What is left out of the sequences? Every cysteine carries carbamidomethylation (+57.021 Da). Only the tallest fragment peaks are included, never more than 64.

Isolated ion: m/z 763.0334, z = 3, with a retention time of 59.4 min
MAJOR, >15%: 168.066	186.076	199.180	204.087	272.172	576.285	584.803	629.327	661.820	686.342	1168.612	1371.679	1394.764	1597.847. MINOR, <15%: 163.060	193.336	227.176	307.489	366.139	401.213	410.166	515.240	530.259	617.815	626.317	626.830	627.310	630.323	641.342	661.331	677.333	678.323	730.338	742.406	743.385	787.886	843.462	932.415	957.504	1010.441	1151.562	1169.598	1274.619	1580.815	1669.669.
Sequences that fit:
* LLPN(HexNAc2Hex3)NTIVEEPR | highly likely
Mods: an N-glycan of composition HexNAc2Hex3 on N4 | Protein: Vitellogenin (RvY_01073-1, A0A1D1UL42) | Organism: Ramazzottius varieornatus | Order taken from the database: P3-N4, P11-R12
Assigned peaks:
  168.066 oxonium HexNAc-2H2O
  186.076 oxonium HexNAc-H2O
  199.180 a(2)
  204.087 oxonium HexNAc
  227.176 b(2)
  272.172 y(2)
  366.139 oxonium HexHexNAc
  401.213 y(3)
  530.259 y(4)
  576.285 y(10)-NH3++
  584.803 y(10)++
  629.327 y(5)
  641.342 y(11)++
  742.406 y(6)
  843.462 y(7)
  957.504 y(8)
  1151.562 y(10)-NH3
  1168.612 y(10)
  1394.764 Y0
  1597.847 Y1

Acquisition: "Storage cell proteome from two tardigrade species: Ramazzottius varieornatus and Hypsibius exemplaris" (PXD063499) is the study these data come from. Species listed for the study: Ramazzottius varieornatus and Hypsibius exemplaris. Recorded for this sample: material: storage cells; treatment: starved 48 h. Protease for the digest: trypsin. Instrument used: Orbitrap Exploris 480. Fragmentation used: HCD.